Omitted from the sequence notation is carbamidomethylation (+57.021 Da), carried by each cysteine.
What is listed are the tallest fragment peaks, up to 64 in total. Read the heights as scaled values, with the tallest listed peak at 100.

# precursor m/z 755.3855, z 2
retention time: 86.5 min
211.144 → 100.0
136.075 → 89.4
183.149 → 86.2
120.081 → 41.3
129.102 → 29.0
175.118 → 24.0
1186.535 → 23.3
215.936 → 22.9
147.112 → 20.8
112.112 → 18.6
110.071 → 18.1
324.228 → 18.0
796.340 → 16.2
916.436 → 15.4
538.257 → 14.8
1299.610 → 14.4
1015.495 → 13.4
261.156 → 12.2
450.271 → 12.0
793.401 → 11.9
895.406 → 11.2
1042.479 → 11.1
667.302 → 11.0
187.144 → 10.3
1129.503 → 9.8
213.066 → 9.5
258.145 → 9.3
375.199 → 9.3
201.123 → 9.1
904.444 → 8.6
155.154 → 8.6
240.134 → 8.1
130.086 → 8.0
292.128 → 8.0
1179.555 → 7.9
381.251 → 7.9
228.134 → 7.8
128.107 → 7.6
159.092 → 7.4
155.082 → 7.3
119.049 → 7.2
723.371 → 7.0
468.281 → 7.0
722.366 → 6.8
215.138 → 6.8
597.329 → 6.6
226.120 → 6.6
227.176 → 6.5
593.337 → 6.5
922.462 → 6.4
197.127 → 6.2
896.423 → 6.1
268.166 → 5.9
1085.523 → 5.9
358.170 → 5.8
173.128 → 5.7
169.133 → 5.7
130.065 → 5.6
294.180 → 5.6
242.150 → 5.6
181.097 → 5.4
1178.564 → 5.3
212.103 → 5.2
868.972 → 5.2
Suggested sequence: (+26.02)-LALGSFVEEYNNK
Confidence in the match: fairly confident, 85%
Modifications: an acetaldehyde adduct on the N-terminus
Theoretical neutral mass: 1508.7511 Da
Explained intensity: 66%
Bond coverage: 11 of 12
Protein: DDB1- and CUL4-associated factor 7 (Dcaf7, P61963)
Location: 34-46
Order taken from the database: L1-A2
Peak annotations:
m/z 147.112: y_1
m/z 261.156: y_2
m/z 375.199: y_3
m/z 538.257: y_4
m/z 667.302: y_5
m/z 796.340: y_6
m/z 895.406: y_7
m/z 1042.479: y_8
m/z 1129.503: y_9
m/z 1186.535: y_10
m/z 1299.610: y_11
m/z 211.144: b_2
m/z 324.228: b_3
m/z 381.251: b_4
m/z 468.281: b_5
m/z 129.102: y_1-H2O
m/z 130.086: y_1-NH3
m/z 358.170: y_3-NH3
m/z 450.271: b_5-H2O
m/z 597.329: b_6-H2O
m/z 112.112: a_1
m/z 183.149: a_2
m/z 240.134: int LGS-H2O
m/z 242.150: int ALG
m/z 258.145: int LGS
m/z 292.128: int GSF
m/z 120.081: imm F
m/z 136.075: imm Y

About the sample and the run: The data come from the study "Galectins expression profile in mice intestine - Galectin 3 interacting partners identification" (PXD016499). This sample is of Mus musculus origin. Sample details: strain: C57BL/6; material: jejunum enterocytes. Digested with trypsin. Fragmentation type: HCD.